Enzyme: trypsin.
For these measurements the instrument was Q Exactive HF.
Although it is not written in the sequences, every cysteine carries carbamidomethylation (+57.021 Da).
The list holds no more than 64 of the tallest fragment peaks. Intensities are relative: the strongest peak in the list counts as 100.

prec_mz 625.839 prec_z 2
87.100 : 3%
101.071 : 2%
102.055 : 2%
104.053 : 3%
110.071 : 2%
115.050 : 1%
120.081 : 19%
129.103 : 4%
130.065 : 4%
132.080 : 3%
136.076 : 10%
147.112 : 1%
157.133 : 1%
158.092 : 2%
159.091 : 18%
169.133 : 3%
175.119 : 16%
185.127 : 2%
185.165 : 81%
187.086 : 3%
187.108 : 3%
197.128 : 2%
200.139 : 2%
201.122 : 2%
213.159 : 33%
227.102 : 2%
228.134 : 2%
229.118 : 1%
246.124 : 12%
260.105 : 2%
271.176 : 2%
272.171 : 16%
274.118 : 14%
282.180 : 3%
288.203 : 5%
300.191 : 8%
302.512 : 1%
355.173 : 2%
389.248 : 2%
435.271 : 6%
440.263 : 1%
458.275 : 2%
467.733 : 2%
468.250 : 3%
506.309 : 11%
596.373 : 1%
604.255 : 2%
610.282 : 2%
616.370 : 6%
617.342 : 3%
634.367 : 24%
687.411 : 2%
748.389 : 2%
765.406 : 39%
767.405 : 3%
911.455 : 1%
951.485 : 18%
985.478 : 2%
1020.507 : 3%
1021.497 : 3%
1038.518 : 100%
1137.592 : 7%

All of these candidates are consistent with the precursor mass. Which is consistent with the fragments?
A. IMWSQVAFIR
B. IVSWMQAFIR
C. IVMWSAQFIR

IVSWMQAFIR (B).

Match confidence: 0.99
Annotation:
- 175.119: y1
- 288.203: y2
- 435.271: y3
- 506.309: y4
- 634.367: y5
- 765.406: y6
- 951.485: y7
- 1038.518: y8
- 1137.592: y9
- 213.159: b2
- 300.191: b3
- 158.092: y1-17
- 271.176: y2-17
- 617.342: y5-17
- 467.733: y7-17^2+
- 1020.507: y8-18
- 1021.497: y8-17
- 282.180: b3-18
- 185.165: a2
- 187.108: internal-VS
- 246.124: internal-SW-28
- 260.105: internal-MQ
- 274.118: internal-SW
- 101.071: Q immonium
- 104.053: M immonium
- 120.081: F immonium
- 159.091: W immonium